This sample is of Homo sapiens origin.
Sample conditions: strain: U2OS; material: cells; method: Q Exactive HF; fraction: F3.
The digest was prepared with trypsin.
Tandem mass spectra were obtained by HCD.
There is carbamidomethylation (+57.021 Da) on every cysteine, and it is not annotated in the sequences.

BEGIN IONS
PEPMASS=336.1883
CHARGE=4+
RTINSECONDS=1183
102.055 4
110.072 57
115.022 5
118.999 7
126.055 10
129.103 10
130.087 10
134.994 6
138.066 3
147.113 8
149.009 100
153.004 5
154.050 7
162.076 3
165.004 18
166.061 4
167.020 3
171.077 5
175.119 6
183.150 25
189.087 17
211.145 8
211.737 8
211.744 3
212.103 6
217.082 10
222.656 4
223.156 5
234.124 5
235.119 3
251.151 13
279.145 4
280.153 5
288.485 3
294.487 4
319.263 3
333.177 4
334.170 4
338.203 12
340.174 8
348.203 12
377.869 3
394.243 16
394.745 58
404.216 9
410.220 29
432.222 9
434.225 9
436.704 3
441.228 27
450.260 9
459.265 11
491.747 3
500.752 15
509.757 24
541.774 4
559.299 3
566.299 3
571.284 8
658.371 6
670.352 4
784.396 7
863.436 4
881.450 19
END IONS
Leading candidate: LPLHPNVHTGEK (secure)
Modifications: none
Theoretical neutral mass: 1340.7201 Da
Precursor error: +3.0 ppm
Backbone bonds with an ion: 10 of 11
Protein's organism: Homo sapiens
Observed mass: 1340.724 Da
Labelled peaks: 102.055 imm. E; 110.072 imm. H; 129.103 y1-H2O+; 130.087 y1-NH3+; 147.113 y1+; 183.150 a2+; 211.145 b2+; 294.487 y8+++; 333.177 y3+; 340.174 y9+++; 348.203 int. PLH; 377.869 y10+++; 410.220 y11+++; 432.222 y8-H2O++; 434.225 y4+; 441.228 y8++; 500.752 y9-H2O++; 509.757 y9++; 559.299 int. PLHPN; 566.299 y10++; 571.284 y5+; 658.371 int. PLHPNV; 670.352 y6+; 784.396 y7+; 863.436 y8-H2O+; 881.450 y8+